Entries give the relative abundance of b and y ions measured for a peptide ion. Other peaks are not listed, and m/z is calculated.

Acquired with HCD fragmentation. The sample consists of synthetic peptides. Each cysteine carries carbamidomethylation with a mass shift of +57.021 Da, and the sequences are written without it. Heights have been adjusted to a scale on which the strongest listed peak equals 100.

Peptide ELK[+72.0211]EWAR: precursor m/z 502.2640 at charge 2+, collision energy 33
175.119	47	y1
243.134	6	b2
246.156	26	y2
381.201	11	y5^2
415.208	5	b6^2
432.235	57	y3
437.743	3	y6^2
443.250	6	b3
561.278	100	y4
761.394	65	y5
874.478	3	y6

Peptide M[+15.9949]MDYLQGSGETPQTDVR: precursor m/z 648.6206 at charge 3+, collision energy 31
175.119	13	y1
195.111	1	y3^2
274.187	45	y2
279.083	17	b2
358.190	30	y6^2
389.214	3	y3
394.110	10	b3
408.714	6	y7^2
473.235	4	y8^2
490.262	17	y4
557.173	15	b4
618.321	12	y5
670.258	11	b5
715.373	100	y6
775.876	1	y14^2
798.316	10	b6
816.421	15	y7
833.389	1	y15^2
855.338	2	b7
898.910	1	y16^2
945.464	5	y8
999.391	2	b9
1002.485	8	y9
1089.517	2	y10
1128.434	1	b10
1146.539	4	y11

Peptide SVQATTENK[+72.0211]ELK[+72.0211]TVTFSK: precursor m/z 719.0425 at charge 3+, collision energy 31
147.113	48	y1
187.108	74	b2
234.145	77	y2
291.168	3	y5^2
315.166	67	b3
381.213	57	y3
386.203	36	b4
441.750	25	y7^2
482.261	74	y4
487.251	19	b5
498.292	11	y8^2
516.254	6	b9^2
581.329	26	y5
662.872	5	y10^2
682.377	100	y6
717.341	11	b7
737.375	1	b12^2
784.414	2	y12^2
831.384	2	b8
837.433	7	b14^2
882.493	72	y7
887.957	2	b15^2
995.577	75	y8
1031.500	14	b9
1124.620	77	y9
1160.543	6	b10
1273.627	2	b11
1324.736	6	y10
1438.779	6	y11
1567.821	2	y12

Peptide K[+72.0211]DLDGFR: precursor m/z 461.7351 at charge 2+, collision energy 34
175.119	25	y1
316.150	30	b2
322.187	3	y2
379.209	100	y3
429.234	7	b3
494.236	36	y4
544.261	2	b4
607.320	75	y5
722.347	96	y6

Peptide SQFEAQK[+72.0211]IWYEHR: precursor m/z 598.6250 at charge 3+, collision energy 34
175.119	34	y1
216.098	51	b2
312.178	34	y2
363.166	4	b3
395.685	6	y5^2
441.220	19	y3
552.285	4	y7^2
604.284	44	y4
651.833	5	y9^2
677.327	3	b10^2
789.889	7	y11^2
790.363	100	y5
903.447	57	y6
1103.563	29	y7
1231.622	11	y8
1302.659	13	y9

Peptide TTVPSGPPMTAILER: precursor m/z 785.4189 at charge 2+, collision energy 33
175.119	100	y1
203.103	29	b2
304.162	6	y2
399.224	9	b4
417.246	12	y3
514.284	47	y9^2
530.330	6	y4
601.367	9	y5
634.837	22	y12^2
684.371	6	y13^2
702.414	16	y6
833.455	14	y7
930.508	49	y8
1027.560	29	y9
1084.582	28	y10
1171.614	31	y11
1268.667	41	y12

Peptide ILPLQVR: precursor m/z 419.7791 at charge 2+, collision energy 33
175.119	15	y1
227.175	8	b2
274.187	5	y2
306.695	28	y5^2
402.246	30	y3
515.330	37	y4
612.383	100	y5
725.467	3	y6

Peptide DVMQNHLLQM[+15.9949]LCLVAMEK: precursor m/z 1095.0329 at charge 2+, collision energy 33
147.113	75	y1
215.103	44	b2
276.155	46	y2
346.143	14	b3
407.196	40	y3
478.233	100	y4
577.301	39	y5
613.786	59	b10^2
690.385	17	y6
725.304	65	b6
838.388	60	b7
951.472	54	b8
1079.530	71	b9
1339.650	25	b11

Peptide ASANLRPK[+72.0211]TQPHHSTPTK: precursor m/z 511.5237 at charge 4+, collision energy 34
147.113	31	y1
159.076	43	b2
248.160	9	y2
345.213	26	y3
452.735	17	y8^2
529.618	10	y13^3
533.293	14	y5
605.327	30	y15^3
629.006	100	y16^3
658.017	68	y17^3
670.352	31	y6
807.411	8	y7
904.464	28	y8
907.487	7	y15^2
910.510	7	b8

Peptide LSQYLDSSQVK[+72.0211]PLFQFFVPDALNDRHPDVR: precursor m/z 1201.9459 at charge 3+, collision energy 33
175.119	15	y1
201.123	3	b2
274.187	100	y2
329.182	12	b3
486.267	12	y4
492.245	9	b4
596.813	17	y10^2
623.326	8	y5
702.853	25	y12^2
720.356	3	b6
752.387	3	y13^2
779.427	18	y6
825.921	3	y14^2
899.455	6	y15^2
1037.019	4	y17^2
1142.087	38	y19^2
1192.618	14	y10
1242.128	26	b21^2
1242.145	26	y20^2
1291.679	9	y21^2
1355.692	4	b23^2
1355.709	4	y22^2
1399.225	8	y23^2
1442.741	10	y24^2
1500.254	7	y25^2
1556.796	5	y26^2

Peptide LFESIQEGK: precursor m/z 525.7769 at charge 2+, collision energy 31
147.113	14	y1
204.134	20	y2
261.160	45	b2
333.177	22	y3
390.202	3	b3
461.235	19	y4
469.235	4	y8^2
574.320	9	y5
590.318	1	b5
661.352	44	y6
718.377	2	b6
790.394	100	y7
904.441	2	b8
937.463	42	y8